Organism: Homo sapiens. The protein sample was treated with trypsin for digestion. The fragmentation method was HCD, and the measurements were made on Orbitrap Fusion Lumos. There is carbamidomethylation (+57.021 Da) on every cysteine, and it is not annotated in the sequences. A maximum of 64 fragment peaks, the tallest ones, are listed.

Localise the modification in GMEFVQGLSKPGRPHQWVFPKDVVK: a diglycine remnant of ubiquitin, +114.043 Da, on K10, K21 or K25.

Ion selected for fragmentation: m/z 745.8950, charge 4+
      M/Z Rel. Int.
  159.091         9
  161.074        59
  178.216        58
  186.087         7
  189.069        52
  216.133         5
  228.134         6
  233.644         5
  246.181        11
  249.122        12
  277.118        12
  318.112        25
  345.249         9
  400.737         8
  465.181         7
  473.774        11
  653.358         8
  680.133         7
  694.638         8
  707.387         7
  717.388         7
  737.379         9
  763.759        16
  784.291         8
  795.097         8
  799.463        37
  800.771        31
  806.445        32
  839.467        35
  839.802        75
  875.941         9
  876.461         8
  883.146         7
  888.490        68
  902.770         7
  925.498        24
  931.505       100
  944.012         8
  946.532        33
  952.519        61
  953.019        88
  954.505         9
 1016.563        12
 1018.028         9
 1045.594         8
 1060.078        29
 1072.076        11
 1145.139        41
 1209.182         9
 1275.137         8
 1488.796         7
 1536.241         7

The site of modification is K21; the peptide is GMEFVQGLSKPGRPHQWVFPK(+114.04)DVVK. y2 at 246.181 and y3 at 345.249 can be explained by K21 but not by K25. Checked against y6 at 799.463, y7 at 946.532 and y15²⁺ at 952.519: K21 fits, no fit for K10.

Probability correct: 95%
Assigned peaks:
931.505 y23³⁺
953.019 y15²⁺ isotope
839.802 y21³⁺ isotope
888.490 y22³⁺
952.519 y15²⁺
161.074 a2
189.069 b2
1145.139 y19²⁺
799.463 y6
839.467 y21³⁺
946.532 y7
806.445 y20³⁺
1060.078 y17²⁺
318.112 b3
763.759 y19³⁺
277.118 int EF
249.122 int EF-CO
1016.563 y16²⁺
246.181 y2
473.774 y7²⁺
159.091 immonium W
1018.028 b18²⁺
345.249 y3
653.358 int PK(+114.04)DVV
944.012 y15-NH3²⁺
1045.594 y8
186.087 int QG
465.181 b4
228.134 int VQ
216.133 int SK